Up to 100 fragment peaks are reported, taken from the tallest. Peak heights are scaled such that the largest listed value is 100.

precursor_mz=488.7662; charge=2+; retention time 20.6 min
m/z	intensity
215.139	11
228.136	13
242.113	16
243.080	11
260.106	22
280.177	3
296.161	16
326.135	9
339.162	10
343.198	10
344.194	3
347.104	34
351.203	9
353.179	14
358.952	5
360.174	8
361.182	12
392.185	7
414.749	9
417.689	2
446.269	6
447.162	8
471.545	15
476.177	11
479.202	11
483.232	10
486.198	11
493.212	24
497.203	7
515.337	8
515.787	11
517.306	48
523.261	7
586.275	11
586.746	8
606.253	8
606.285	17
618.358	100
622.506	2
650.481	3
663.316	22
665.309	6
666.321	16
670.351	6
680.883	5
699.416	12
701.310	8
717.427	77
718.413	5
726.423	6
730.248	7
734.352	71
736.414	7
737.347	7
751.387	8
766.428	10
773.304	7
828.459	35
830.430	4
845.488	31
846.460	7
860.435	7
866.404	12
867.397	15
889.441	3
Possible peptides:
1. MQVTAAVTR | very high, 99%
Precursor mass error: +0.7 ppm; Intensity explained: 37%; Bond coverage: 5 of 8; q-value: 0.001; Source protein: Aryl-alcohol dehydrogenase (CCNA_02479, A0A0H3C967); Residues: 1-9; Protein's organism: Caulobacter vibrioides; Precursor neutral mass: 975.518 Da; Order not fixed by the main ion series: A6-R9
Peak annotations:
y4+: 446.269
y5+ +A: 517.306
y6+ +T: 618.358
y7+ +V: 717.427
y8+ +Q: 845.488
b2+ +MQ: 260.106
y7-H2O+: 699.416
y8-NH3+: 828.459
b2-NH3+: 243.080
int. VTAA: 343.198

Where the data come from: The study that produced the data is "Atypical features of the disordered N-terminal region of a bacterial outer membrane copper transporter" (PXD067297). Organism of origin: Caulobacter vibrioides NA1000. Conditions of this sample: strain: NA1000; medium: PYE. The peptides come from proteins digested with trypsin. Recorded on timsTOF Pro.